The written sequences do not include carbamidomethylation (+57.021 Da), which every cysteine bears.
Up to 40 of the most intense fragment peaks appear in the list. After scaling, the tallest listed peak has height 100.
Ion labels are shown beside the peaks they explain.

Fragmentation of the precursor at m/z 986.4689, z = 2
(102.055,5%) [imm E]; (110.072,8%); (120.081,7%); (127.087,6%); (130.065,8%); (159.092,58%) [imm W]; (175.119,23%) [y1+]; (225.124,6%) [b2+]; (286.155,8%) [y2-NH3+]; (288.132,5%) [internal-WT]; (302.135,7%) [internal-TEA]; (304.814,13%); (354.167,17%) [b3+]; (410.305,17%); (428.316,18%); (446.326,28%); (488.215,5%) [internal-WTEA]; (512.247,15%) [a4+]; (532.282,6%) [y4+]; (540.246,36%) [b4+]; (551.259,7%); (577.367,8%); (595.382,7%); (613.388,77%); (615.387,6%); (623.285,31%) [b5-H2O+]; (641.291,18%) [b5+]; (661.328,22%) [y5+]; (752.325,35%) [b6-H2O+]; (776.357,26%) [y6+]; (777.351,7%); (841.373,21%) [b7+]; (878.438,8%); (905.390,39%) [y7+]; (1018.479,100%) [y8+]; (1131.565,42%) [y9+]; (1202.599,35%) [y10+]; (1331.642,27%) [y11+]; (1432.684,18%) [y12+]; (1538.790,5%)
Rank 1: (pyro)-QLEWTEAILEDEQTQR (confident)
Molecular formula: C85H130N22O32
Monoisotopic mass: 1970.9222 Da
Bonds covered: 12 of 15
Protein match: Ribosome-binding protein 1 (RRBP1, Q9P2E9)
Position in protein: 1293-1308
Organism: Homo sapiens
Order not shown by the fragments: Q1-L2, Q13-Q15

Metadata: Organism(s): Homo sapiens. Experimental condition: material: liver tissue; method: LC-MS/MS, Q Exactive HF. Peptides were fragmented with HCD.